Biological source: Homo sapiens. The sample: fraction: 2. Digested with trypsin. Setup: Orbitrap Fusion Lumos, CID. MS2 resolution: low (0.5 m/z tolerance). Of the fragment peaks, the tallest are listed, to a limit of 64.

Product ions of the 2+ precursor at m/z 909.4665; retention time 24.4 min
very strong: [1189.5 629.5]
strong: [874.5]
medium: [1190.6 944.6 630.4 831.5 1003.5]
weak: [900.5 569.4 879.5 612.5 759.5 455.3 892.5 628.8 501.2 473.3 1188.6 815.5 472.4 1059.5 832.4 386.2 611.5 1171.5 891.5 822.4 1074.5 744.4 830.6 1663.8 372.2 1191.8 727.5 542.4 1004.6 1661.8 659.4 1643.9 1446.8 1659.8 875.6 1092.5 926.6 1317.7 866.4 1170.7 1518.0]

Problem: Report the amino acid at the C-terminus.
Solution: R, arginine.

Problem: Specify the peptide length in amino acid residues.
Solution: It has 12 residues.

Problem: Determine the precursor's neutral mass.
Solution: Using (m/z − 1.00728) × 2, the mass is 1816.918 Da.

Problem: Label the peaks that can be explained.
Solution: 629.5: y3 +PK[TMT6plex]R, 744.4: y4 +D, 815.5: y5 +A, 944.6: y6 +E, 1059.5: y7 +D, 1188.6: y8 +E, 501.2: b3 +[TMT6plex]-AAE, 874.5: b6 +EED, 1003.5: b7 +E, 1074.5: b8 +A, 1189.5: b9 +D, 1643.9: b11 +PK[TMT6plex], 611.5: y3-H2O, 926.6: y6-H2O, 1170.7: y8-H2O, 473.3: a3, 900.5: prec-H2O++, 875.6: b6 13C, 1004.6: b7 13C, 1190.6: b9 13C

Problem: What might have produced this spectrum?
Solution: [TMT6plex]-AAEEEDEADPK[TMT6plex]R - 99%

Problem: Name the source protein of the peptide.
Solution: Parathymosin (PTMS, P20962), residues 82 to 93.

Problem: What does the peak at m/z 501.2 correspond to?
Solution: The identity of the m/z 501.2 peak is b3: the first 3 residues (AAE), charge 1+.

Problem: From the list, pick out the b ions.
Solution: b3, b6, b7, b8, b9 and b11.